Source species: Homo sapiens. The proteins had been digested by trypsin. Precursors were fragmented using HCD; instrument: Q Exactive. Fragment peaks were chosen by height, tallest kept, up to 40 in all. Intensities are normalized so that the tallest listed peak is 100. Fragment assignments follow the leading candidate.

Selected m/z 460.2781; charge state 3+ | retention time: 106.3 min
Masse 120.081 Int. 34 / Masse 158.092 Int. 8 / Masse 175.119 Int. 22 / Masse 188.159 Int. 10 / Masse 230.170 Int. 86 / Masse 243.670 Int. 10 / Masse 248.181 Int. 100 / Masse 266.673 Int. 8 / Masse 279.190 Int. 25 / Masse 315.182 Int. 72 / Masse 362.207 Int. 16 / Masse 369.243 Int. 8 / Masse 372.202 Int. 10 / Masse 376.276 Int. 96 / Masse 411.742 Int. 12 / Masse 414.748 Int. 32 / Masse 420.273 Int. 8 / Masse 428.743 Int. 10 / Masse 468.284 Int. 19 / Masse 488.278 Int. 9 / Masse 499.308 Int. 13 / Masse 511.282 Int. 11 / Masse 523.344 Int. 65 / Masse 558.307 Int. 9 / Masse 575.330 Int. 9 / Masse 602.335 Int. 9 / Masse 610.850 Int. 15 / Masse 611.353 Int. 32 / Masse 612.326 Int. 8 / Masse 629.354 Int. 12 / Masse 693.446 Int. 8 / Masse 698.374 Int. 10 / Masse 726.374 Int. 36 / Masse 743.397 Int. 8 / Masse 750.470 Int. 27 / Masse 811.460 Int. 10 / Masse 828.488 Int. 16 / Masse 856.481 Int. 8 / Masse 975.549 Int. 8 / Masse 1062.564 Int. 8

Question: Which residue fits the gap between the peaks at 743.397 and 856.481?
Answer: Here the gap is 113.084, a match for leucine or isoleucine (L/I) with its residue mass of 113.084.

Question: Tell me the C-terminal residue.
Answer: Lysine, symbol K.

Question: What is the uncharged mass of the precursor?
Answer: The value is 1377.812 Da, the product of (m/z − 1.00728) and 3.

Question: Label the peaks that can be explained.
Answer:
y1	376.276
y2	523.344
y4	693.446
y5	750.470
b3	629.354
b3^2+	315.182
b5	743.397
b5^2+	372.202
b6	856.481
b6^2+	428.743
y7-18	975.549
y7-18^2+	488.278
b3-18	611.353
b3-17	612.326
b5-17	726.374
a6	828.488
F immonium	120.081
cleaved tag	230.170

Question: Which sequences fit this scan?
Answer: [TMT6plex]-RQDGGLFK[TMT6plex] - 99%

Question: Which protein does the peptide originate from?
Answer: Transcription factor 7-like 2 (TCF7L2, Q9NQB0), residues 89 to 96.